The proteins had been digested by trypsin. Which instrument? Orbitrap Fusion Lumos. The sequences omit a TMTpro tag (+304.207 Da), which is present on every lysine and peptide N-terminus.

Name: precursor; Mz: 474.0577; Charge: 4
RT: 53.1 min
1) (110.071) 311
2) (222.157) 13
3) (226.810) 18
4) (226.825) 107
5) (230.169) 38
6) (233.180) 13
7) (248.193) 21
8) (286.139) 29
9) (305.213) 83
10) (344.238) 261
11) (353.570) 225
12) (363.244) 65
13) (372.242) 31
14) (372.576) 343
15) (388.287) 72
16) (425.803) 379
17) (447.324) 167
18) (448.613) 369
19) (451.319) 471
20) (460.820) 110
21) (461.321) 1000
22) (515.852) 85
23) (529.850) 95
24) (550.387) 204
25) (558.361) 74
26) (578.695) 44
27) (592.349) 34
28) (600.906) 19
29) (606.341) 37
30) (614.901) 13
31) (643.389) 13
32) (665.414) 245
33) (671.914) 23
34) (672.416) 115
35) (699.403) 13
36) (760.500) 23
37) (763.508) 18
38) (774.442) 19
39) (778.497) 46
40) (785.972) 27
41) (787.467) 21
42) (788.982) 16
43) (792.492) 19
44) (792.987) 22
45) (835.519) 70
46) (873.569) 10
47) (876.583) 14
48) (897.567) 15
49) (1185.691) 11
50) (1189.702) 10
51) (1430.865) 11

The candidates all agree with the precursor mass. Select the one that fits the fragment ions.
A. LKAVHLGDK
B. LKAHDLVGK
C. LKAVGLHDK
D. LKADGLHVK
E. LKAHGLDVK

Option: E; peptide: LKAHGLDVK. b and y ions that find a matching peak: 3 for A, 6 for B, 3 for C, 6 for D and 14 for E.

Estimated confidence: 99%
Assigned peaks:
ion	m/z
b3^2+	461.321
y1	451.319
b2^2+	425.803
b7^3+	448.613
b5^3+	372.576
H immonium	110.071
y3	665.414
b4^3+	353.570
y2	550.387
b7^2+	672.416
b4^2+	529.850
intact tag	305.213
b5^2+	558.361
y5	835.519
y4	778.497
int GLD	286.139
b6^2+	614.901